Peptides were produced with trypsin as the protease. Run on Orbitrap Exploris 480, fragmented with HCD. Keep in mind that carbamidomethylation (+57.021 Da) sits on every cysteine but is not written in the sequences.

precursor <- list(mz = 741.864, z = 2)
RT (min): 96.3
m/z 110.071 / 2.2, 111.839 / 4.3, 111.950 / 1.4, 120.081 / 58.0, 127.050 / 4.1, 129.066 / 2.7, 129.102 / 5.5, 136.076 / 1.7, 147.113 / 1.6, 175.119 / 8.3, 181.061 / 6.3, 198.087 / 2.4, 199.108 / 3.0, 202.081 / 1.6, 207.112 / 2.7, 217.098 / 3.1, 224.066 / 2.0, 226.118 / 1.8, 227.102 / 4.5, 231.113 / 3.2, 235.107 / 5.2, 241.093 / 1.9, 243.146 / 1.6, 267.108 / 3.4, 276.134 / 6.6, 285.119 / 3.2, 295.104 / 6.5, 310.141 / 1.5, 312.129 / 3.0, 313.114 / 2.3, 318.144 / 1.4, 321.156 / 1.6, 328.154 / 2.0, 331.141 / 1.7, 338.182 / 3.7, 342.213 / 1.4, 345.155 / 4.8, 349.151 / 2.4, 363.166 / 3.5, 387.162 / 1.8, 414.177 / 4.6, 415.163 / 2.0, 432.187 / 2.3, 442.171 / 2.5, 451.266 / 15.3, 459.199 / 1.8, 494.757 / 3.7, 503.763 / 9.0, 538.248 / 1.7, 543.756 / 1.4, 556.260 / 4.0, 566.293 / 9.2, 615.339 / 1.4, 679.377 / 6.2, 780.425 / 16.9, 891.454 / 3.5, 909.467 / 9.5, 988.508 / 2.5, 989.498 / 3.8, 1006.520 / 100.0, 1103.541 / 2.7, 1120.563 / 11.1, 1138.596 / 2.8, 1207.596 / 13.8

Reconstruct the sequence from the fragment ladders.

From precursor m/z 741.864 and charge 2+, the neutral mass comes to 1481.713 Da.

y ladder (C-terminus first), start = water + proton (19.018):
y1 175.119: +156.101 = R
y2 338.182: +163.063 = Y
y3 451.266: +113.084 = L/I
y4 566.293: +115.027 = D
y5 679.377: +113.084 = L/I
y6 780.425: +101.048 = T
y7 909.467: +129.042 = E
y8 1006.520: +97.053 = P
y9 1120.563: +114.043 = N
y10 1207.596: +87.033 = S
Step from the final y ion to the whole peptide (MH+): 275.12 = tentatively F + Q, or K + M(+15.99), order unknown

b series read N-terminus first; origin at a proton (1.007):
b(n) 129.066: +128.059 = tentatively Q, or A + G, order unknown
b(n) 276.134: +147.068 = F
b(n) 363.166: +87.032 = S

Putting the steps together: [128.059 Da]FSNPETLDLYR. This is not a full sequence. Leu and Ile weigh the same, so both are written L.

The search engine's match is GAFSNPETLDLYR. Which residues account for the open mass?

The gap of 128.059 is GA, calculated 128.059.
The whole peptide comes to 1481.715 Da, against 1481.713 measured.

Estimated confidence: secure, 99%
Annotation:
m/z 120.081: Imm-F
m/z 129.066: b2+
m/z 136.076: Imm-Y
m/z 175.119: y1+
m/z 199.108: int(PE-CO)
m/z 202.081: int(SN)
m/z 207.112: int(FS-CO)
m/z 217.098: int(FS-H2O)
m/z 227.102: int(PE)
m/z 235.107: int(FS)
m/z 276.134: b3+
m/z 321.156: y2-NH3+
m/z 331.141: int(FSN-H2O)
m/z 338.182: y2+
m/z 345.155: b4-H2O+
m/z 349.151: int(FSN)
m/z 363.166: b4+
m/z 451.266: y3+
m/z 459.199: b5-H2O+
m/z 494.757: y8-H2O++
m/z 503.763: y8++
m/z 556.260: int(PETLD)
m/z 566.293: y4+
m/z 679.377: y5+
m/z 780.425: y6+
m/z 891.454: y7-H2O+
m/z 909.467: y7+
m/z 988.508: y8-H2O+
m/z 989.498: y8-NH3+
m/z 1006.520: y8+
m/z 1103.541: y9-NH3+
m/z 1120.563: y9+
m/z 1207.596: y10+